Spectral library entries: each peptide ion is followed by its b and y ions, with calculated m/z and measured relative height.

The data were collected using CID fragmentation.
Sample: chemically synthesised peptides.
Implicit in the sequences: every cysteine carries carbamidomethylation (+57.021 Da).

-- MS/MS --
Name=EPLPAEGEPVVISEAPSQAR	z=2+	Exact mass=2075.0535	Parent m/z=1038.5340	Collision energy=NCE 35
[558.299, 410] [y5]; [629.337, 300] [y6]; [637.319, 30] [b6]; [694.341, 10] [b7]; [758.379, 80] [y7]; [823.383, 110] [b8]; [845.411, 649] [y8]; [868.944, 869] [y17++];
[925.486, 190] [y18++]; [958.495, 410] [y9]; [1019.504, 20] [b10]; [1057.564, 190] [y10]; [1118.573, 40] [b11]; [1156.632, 20] [y11]; [1231.657, 70] [b12]; [1253.685, 999] [y12];
[1382.727, 60] [y13]; [1439.749, 280] [y14]; [1447.731, 30] [b14]; [1518.769, 50] [b15]; [1568.792, 70] [y15]; [1736.881, 50] [y17]

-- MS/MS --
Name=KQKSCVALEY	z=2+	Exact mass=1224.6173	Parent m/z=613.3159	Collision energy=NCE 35
[182.081, 60] [y1]; [257.161, 50] [b2]; [311.124, 60] [y2]; [316.663, 10] [b5++]; [366.197, 30] [b6++]; [385.256, 60] [b3]; [401.716, 80] [b7++]; [424.208, 100] [y3];
[458.258, 180] [b8++]; [472.288, 60] [b4]; [485.239, 30] [y8++]; [495.245, 60] [y4]; [522.779, 999] [b9++]; [549.268, 509] [y9++]; [632.318, 30] [b5]; [731.387, 190] [b6];
[754.344, 20] [y6]; [802.424, 250] [b7]; [841.376, 30] [y7]; [915.508, 490] [b8]; [969.471, 120] [y8]; [1044.551, 90] [b9]; [1097.530, 120] [y9]

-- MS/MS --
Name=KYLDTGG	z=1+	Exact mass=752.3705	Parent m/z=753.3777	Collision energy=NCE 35
[234.108, 30] [y3]; [292.166, 50] [b2]; [349.135, 80] [y4]; [405.250, 290] [b3]; [462.219, 120] [y5]; [520.277, 999] [b4]; [621.324, 490] [b5]; [625.283, 390] [y6];
[678.346, 240] [b6]